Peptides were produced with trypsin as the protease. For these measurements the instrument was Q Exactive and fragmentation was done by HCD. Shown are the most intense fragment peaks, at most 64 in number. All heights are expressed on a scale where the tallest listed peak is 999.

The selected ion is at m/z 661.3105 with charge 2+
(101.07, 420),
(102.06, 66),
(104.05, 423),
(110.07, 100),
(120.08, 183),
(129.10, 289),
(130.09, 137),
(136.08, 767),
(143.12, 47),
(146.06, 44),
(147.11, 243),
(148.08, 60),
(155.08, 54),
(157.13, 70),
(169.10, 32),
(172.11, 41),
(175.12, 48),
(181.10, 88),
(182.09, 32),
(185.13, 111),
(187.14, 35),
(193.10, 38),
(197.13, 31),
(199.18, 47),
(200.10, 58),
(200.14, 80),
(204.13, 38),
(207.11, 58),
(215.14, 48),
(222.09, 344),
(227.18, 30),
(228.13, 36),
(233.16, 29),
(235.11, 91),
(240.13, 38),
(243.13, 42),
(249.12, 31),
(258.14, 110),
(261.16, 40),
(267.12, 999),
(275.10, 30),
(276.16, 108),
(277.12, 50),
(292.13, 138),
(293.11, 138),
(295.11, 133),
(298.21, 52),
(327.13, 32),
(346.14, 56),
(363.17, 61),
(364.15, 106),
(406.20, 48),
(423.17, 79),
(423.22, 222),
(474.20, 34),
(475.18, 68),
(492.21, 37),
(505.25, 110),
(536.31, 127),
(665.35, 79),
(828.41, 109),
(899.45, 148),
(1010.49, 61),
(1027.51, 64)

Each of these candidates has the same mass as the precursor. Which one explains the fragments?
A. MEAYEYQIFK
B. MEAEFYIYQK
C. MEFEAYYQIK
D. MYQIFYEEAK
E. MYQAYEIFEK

E
Matches (b and y ions) = 1 for A, 1 for B, 1 for C, 5 for D and 10 for E.

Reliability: 99%
What each peak is: 147.11 y1 +K, 276.16 y2 +E, 423.22 y3 +F, 536.31 y4 +I, 665.35 y5 +E, 828.41 y6 +Y, 899.45 y7 +A, 1027.51 y8 +Q, 295.11 b2 +MY, 423.17 b3 +Q, 129.10 y1-H2O, 130.09 y1-NH3, 258.14 y2-H2O, 406.20 y3-NH3, 1010.49 y8-NH3, 505.25 y8-H2O^2+, 267.12 a2, 172.11 internal QA-CO, 200.10 internal QA, 207.11 internal AY-CO, 215.14 internal EI-CO, 233.16 internal IF-CO, 235.11 internal AY, 243.13 internal EI, 249.12 internal FE-CO, 261.16 internal IF, 275.10 internal YE-H2O, 277.12 internal FE, 292.13 internal YQ, 293.11 internal YE, 346.14 internal AYE-H2O, 363.17 internal YQA, 364.15 internal AYE, 492.21 internal QAYE, 101.07 Q immonium, 102.06 E immonium, 104.05 M immonium, 120.08 F immonium, 136.08 Y immonium